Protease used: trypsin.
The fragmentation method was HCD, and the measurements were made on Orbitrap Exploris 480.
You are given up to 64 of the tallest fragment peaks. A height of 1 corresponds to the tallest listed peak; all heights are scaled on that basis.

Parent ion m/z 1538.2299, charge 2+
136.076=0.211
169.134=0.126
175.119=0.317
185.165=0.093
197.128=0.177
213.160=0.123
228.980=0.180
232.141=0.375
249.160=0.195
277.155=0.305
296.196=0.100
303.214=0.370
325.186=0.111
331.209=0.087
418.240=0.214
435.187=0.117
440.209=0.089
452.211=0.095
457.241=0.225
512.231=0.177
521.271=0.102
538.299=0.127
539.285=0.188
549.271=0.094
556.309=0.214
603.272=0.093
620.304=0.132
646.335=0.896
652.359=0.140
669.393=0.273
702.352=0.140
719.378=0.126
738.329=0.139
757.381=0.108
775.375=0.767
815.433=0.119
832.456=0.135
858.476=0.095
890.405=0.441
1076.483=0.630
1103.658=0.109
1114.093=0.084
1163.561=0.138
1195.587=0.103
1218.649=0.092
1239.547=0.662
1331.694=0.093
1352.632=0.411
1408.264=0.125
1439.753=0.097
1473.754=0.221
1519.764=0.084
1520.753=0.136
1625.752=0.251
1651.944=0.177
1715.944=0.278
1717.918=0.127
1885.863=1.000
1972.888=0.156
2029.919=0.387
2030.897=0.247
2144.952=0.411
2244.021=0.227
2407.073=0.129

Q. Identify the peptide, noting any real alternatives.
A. IVAGTNLYVDGSPYSWLYWDEPMSVGR (0.99)

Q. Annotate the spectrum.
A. 136.076 = imm(Y), 175.119 = y1, 185.165 = a2, 213.160 = b2, 232.141 = y2, 249.160 = internal-LY-28, 277.155 = internal-LY, 331.209 = y3, 418.240 = y4, 435.187 = internal-YVDG, 538.299 = b6-18, 539.285 = b6-17, 556.309 = b6, 646.335 = y6, 669.393 = b7, 775.375 = y7, 815.433 = b8-17, 832.456 = b8, 890.405 = y8, 1076.483 = y9, 1239.547 = y10, 1352.632 = y11, 1625.752 = y13, 1885.863 = y15, 1972.888 = y16, 2029.919 = y17, 2144.952 = y18, 2244.021 = y19, 2407.073 = y20

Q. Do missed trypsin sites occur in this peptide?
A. It has none.

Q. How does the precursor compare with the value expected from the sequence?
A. That is an error of -1.0 ppm, since the calculated m/z is 1538.2315.